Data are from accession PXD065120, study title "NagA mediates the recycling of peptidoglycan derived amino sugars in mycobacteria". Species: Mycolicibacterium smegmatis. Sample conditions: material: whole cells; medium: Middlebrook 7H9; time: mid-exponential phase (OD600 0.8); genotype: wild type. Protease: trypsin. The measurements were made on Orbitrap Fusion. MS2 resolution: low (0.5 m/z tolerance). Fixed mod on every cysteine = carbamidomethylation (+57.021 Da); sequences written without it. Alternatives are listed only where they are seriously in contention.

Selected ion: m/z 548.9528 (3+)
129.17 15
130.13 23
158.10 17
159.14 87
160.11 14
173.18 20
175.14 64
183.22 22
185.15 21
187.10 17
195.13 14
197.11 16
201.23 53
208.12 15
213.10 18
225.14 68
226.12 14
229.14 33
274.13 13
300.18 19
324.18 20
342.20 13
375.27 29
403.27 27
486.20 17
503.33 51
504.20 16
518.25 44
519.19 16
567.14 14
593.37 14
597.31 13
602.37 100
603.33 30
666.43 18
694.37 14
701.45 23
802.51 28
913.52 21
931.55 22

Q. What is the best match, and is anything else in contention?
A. EVIADSVETVVQAER
Confidence: 99%

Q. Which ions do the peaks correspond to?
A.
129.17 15 unknown
130.13 23 unknown
158.10 17 y1-NH3
159.14 87 unknown
160.11 14 unknown
173.18 20 unknown
175.14 64 y1
183.22 22 unknown
185.15 21 unknown
187.10 17 unknown
195.13 14 unknown
197.11 16 unknown
201.23 53 a2
208.12 15 unknown
213.10 18 unknown
225.14 68 unknown
226.12 14 unknown
229.14 33 b2
274.13 13 unknown
300.18 19 unknown
324.18 20 b3-H2O
342.20 13 b3
375.27 29 y3
403.27 27 unknown
486.20 17 unknown
503.33 51 y4
504.20 16 y4 isotope
518.25 44 unknown
519.19 16 unknown
567.14 14 unknown
593.37 14 unknown
597.31 13 b6-H2O
602.37 100 y5
603.33 30 y5 isotope
666.43 18 unknown
694.37 14 unknown
701.45 23 y6
802.51 28 y7
913.52 21 y8-H2O
931.55 22 y8